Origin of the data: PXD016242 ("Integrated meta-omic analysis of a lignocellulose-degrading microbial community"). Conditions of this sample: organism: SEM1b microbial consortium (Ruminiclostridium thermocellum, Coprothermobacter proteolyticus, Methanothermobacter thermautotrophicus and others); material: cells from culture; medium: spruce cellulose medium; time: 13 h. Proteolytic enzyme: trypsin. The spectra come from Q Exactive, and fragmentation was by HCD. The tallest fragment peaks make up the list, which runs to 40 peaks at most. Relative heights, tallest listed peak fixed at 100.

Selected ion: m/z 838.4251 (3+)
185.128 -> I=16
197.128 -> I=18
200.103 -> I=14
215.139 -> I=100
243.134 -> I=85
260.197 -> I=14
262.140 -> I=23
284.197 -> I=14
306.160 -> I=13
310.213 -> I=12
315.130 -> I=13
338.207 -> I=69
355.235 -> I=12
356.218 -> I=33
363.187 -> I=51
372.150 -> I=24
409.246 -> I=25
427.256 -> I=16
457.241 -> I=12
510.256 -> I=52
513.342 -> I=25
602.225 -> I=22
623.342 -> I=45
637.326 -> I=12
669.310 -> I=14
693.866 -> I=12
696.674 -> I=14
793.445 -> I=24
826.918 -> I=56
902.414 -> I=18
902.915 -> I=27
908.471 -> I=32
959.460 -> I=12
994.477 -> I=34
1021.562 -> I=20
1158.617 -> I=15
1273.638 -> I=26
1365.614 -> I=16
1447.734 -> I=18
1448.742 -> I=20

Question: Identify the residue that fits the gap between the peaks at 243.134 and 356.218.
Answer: Observed 113.084, residue mass 113.084, matched to leucine or isoleucine (L/I).

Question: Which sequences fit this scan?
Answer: ELLAVALC[+47.9847]HEIDHLDGILFTDK
Match confidence: 0.90

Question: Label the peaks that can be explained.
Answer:
185.128  internal-LA
215.139  a2
243.134  b2
262.140  y2
284.197  internal-LAV
338.207  b3-H2O
355.235  internal-LAVA
356.218  b3
363.187  y3
409.246  b4-H2O
427.256  b4
510.256  y4
623.342  y5
637.326  y11 2+
693.866  y12 2+
793.445  y7
826.918  y14 2+
902.414  y15 2+
902.915  y15 2+ 13C
908.471  y8
994.477  y17 2+
1021.562  y9
1158.617  y10
1273.638  y11

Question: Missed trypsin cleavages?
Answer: None were missed.

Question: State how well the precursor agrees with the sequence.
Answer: The theoretical value, m/z 838.4246, yields a relative error of +0.6 ppm.

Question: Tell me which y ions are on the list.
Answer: y2, y3, y4, y5, y7, y8, y9, y10, y11, y12, y14, y15 and y17.

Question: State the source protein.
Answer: Peptide deformylase (def, A3DCX4, Acetivibrio thermocellus), residues 122 to 143.